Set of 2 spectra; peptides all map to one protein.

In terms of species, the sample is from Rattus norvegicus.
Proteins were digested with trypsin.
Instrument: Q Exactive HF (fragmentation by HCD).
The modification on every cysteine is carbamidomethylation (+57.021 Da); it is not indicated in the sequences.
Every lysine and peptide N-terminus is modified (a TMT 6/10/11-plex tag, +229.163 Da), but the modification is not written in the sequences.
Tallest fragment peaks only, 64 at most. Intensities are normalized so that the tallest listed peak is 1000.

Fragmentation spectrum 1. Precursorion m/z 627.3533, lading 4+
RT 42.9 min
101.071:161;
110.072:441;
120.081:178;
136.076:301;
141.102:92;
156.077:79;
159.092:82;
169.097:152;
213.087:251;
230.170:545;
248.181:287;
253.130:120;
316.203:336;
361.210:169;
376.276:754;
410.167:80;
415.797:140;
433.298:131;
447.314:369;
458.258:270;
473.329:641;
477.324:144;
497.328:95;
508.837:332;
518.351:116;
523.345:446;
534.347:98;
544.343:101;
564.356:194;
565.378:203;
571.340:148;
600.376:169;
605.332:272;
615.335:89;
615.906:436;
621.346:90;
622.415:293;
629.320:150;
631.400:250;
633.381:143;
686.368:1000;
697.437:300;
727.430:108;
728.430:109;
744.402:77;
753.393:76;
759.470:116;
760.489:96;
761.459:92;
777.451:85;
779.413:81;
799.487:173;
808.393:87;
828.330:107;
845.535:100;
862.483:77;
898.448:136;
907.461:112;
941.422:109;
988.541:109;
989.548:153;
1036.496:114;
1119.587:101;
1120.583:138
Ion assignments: 101.071 is imm. Q; 136.076 is imm. Y; 159.092 is imm. W; 230.170 is tag ion; 376.276 is y1+; 415.797 is y3++; 458.258 is b2+; 473.329 is y2+; 508.837 is y4++; 565.378 is y5++; 571.340 is b3+; 615.906 is y6++; 686.368 is b4+; 697.437 is y7++; 761.459 is y8++; 898.448 is b6+
Sequence: NNLDPDSQYTLWKPK (confidence 99%)

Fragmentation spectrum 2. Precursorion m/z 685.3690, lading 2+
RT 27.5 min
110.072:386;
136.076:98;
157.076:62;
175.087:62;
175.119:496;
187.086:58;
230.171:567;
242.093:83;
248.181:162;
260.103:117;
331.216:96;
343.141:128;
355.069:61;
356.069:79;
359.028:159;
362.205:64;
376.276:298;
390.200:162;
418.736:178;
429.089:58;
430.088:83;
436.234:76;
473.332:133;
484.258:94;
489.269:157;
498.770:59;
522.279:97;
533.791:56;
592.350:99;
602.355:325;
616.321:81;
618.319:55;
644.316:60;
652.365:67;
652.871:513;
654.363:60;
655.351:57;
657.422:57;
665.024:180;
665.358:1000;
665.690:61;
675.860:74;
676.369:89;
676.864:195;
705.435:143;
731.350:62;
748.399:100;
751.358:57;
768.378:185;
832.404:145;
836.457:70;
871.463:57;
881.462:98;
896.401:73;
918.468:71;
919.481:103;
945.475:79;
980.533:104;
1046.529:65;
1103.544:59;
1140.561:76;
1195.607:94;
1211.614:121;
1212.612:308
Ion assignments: 110.072 is imm. H; 175.119 is y1+; 230.171 is tag ion; 362.205 is a1+; 390.200 is b1+; 418.736 is b5++; 484.258 is b6++; 489.269 is b2+; 533.791 is b7++; 602.355 is b3+; 676.369 is precursor-H2O++; 676.864 is precursor-NH3++; 751.358 is y6-NH3+; 768.378 is y6+; 836.457 is b5+; 881.462 is y7+; 980.533 is y8+; 1195.607 is b8+
Sequence: CVLPHMVER (confidence 99%)

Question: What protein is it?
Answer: Dehydrogenase/reductase 7 (Dhrs7, D4A0T8).

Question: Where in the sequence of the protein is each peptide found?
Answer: CVLPHMVER (172-180), NNLDPDSQYTLWKPK (322-336).

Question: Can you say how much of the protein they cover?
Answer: Of 338 residues, they cover 24 (7%).